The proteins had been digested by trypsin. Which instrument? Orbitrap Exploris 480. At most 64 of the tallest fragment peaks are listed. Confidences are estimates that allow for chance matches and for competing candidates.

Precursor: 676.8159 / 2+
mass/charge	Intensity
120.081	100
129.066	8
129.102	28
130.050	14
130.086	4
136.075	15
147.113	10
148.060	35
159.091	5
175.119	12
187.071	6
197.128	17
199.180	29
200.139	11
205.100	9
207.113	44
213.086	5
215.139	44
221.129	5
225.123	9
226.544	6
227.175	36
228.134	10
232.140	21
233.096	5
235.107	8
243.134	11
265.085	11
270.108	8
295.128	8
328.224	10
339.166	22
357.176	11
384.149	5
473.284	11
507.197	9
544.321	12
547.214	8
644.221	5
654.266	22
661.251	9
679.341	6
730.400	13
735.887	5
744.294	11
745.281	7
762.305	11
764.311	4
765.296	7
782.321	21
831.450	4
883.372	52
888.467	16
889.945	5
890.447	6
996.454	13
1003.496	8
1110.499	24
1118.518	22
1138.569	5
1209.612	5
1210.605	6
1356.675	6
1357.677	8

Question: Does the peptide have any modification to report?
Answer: Yes. To be listed: carbamidomethylation on C8.

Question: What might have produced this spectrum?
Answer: EINLTQFC[Carbamidomethyl]DGR (99%)

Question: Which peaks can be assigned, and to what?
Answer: 175.119 is y1; 232.140 is y2; 507.197 is y4; 654.266 is y5; 782.321 is y6; 883.372 is y7; 996.454 is y8; 1110.499 is y9; 243.134 is b2; 357.176 is b3; 764.311 is y6-H2O; 765.296 is y6-NH3; 225.123 is b2-H2O; 339.166 is b3-H2O; 215.139 is a2; 200.139 is internal IN-CO; 228.134 is internal IN; 120.081 is imm(F)

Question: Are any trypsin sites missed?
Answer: No site was missed.

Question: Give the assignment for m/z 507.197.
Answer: m/z 507.197, ion y4, the last 4 residues (CDGR), charge 1+.

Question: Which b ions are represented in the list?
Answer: b2 and b3.

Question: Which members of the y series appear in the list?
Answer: y1, y2, y4, y5, y6, y7, y8 and y9.